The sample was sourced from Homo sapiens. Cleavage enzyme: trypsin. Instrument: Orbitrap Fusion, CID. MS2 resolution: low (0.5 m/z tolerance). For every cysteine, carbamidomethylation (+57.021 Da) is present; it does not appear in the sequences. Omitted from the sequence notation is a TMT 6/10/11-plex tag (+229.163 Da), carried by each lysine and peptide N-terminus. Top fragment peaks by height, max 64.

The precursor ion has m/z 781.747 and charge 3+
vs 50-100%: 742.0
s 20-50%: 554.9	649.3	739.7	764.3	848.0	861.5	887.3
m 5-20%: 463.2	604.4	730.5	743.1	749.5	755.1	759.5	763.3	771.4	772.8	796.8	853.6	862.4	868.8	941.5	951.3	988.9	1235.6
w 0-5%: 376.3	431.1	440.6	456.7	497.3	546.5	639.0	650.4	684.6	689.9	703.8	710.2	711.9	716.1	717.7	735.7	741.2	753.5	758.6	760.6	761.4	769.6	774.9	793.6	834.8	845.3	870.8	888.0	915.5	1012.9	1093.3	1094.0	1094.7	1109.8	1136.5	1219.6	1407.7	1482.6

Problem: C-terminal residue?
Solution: K (lysine).

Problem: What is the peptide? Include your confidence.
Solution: LRPHFLDVCDPDWSK, 99%

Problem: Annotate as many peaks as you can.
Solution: 376.3 y1 | 463.2 y2 | 497.3 b6++ | 554.9 b7++ | 604.4 b8++ | 649.3 y3 | 650.4 y3 M+1 | 684.6 b9++ | 742.0 b10++ | 764.3 y4 | 796.8 y11-H2O++ | 848.0 b12++ | 861.5 y5 | 1136.5 y7 | 1235.6 y8 | 1482.6 b10

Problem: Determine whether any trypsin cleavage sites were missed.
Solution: No.

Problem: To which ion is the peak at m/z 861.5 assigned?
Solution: The signal at m/z 861.5 corresponds to y5, namely the last 5 residues (PDWSK), charge 1+.

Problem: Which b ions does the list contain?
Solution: b6, b7, b8, b9, b10 and b12.